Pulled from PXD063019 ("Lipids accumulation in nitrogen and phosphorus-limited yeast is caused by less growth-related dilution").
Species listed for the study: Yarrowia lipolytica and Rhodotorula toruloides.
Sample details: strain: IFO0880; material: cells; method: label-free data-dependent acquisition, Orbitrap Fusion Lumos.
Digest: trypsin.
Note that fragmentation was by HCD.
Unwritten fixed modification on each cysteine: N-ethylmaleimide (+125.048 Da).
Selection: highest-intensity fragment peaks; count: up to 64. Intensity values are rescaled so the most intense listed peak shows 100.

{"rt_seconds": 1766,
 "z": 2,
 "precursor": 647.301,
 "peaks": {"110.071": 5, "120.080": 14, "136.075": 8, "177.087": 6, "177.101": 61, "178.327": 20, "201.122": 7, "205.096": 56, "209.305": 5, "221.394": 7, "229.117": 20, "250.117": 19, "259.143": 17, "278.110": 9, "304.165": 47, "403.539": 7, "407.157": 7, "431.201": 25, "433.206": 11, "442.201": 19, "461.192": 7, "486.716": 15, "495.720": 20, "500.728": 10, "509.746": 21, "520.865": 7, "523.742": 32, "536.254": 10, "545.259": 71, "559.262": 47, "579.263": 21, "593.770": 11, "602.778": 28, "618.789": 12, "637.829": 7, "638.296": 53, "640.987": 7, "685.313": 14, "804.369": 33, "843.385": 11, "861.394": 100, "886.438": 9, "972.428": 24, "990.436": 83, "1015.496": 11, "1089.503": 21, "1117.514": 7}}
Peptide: GFVEGPQHGHASA
Match confidence: 99%
Calculated mass: 1292.5898 Da
Explained intensity: 82%
Observed mass: 1292.587 Da
Order not shown by the fragments: P6-Q7, G9-H10
Assigned peaks: 110.071 (imm(H)) | 120.080 (imm(F)) | 177.087 (y2) | 177.101 (a2) | 201.122 (VE-CO internal) | 205.096 (b2) | 229.117 (VE internal) | 304.165 (b3) | 431.201 (y9++) | 433.206 (b4) | 442.201 (y5) | 486.716 (y10-H2O++) | 495.720 (y10++) | 523.742 (b10++) | 536.254 (y11-H2O++) | 545.259 (y11++) | 559.262 (b11++) | 579.263 (y6) | 593.770 (b12-H2O++) | 602.778 (b12++) | 618.789 (y12++) | 638.296 (p-H2O++) | 804.369 (y8) | 843.385 (y9-H2O) | 861.394 (y9) | 972.428 (y10-H2O) | 990.436 (y10) | 1089.503 (y11) | 1117.514 (b11)